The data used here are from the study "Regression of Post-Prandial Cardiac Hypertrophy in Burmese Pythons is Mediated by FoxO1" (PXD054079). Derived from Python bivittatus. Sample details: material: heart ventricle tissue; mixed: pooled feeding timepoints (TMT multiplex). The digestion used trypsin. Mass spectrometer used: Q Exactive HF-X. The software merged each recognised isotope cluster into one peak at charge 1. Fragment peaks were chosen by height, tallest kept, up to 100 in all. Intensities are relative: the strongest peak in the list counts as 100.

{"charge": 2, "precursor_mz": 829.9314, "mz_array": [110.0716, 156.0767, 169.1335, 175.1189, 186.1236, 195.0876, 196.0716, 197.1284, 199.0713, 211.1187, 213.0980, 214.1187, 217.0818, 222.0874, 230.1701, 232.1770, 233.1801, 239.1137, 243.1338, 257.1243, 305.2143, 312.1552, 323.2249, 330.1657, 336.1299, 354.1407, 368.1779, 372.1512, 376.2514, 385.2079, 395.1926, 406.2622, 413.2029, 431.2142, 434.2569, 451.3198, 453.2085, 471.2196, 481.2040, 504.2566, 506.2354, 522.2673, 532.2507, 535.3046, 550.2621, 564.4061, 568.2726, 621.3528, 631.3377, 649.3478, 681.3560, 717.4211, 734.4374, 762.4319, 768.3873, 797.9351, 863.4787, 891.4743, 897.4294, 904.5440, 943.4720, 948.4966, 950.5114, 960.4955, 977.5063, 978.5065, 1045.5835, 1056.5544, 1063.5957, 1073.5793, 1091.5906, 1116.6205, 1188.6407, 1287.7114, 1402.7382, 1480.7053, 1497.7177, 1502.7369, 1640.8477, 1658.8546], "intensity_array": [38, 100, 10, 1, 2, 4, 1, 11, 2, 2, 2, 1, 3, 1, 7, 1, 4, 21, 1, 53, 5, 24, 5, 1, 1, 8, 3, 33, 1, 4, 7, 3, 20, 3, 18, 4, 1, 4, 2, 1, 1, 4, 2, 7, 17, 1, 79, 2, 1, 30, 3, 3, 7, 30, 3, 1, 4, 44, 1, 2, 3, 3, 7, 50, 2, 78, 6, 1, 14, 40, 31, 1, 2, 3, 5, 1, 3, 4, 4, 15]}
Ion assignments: 156.0767 [y1 +H], 257.1243 [y2 +T], 372.1512 [y3 +D], 471.2196 [y4 +V], 568.2726 [y5 +P], 681.3560 [y6 +I], 768.3873 [y7 +S], 897.4294 [y8 +E], 434.2569 [b1 +(tmtpro)-E], 535.3046 [b2 +T], 649.3478 [b3 +N], 762.4319 [b4 +L], 891.4743 [b5 +E], 978.5065 [b6 +S], 1091.5906 [b7 +I], 1188.6407 [b8 +P], 1287.7114 [b9 +V], 1402.7382 [b10 +D], 239.1137 [y2-H2O], 354.1407 [y3-H2O], 453.2085 [y4-H2O], 550.2621 [y5-H2O], 631.3377 [b3-H2O], 960.4955 [b6-H2O], 1073.5793 [b7-H2O], 406.2622 [a1], 621.3528 [a3], 734.4374 [a4], 863.4787 [a5], 950.5114 [a6], 1063.5957 [a7], 1658.8546 [precursor], 169.1335 [internal PV-CO], 197.1284 [internal PV], 199.0713 [internal ES-H2O], 217.0818 [internal ES], 243.1338 [internal LE], 312.1552 [internal PVD], 330.1657 [internal LES], 413.2029 [internal PVDT], 110.0716 [imm H], 305.2143 [cleaved tag]
Proposed peptides:
1. (tmtpro)-ETNLESIPVDTH, 0.99
Monoisotopic mass: 1657.8484 Da
Mass error: -0.1 ppm
Explained intensity: 89%
Bonds covered: 11 of 11
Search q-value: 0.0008
From protein: Vimentin (VIM, A0A9F2NGZ5)
Protein positions: 416-427
Species: Python bivittatus
Precursor neutral mass: 1657.848 Da
Cleavage: one end was not made by the enzyme
Order not shown by the fragments: none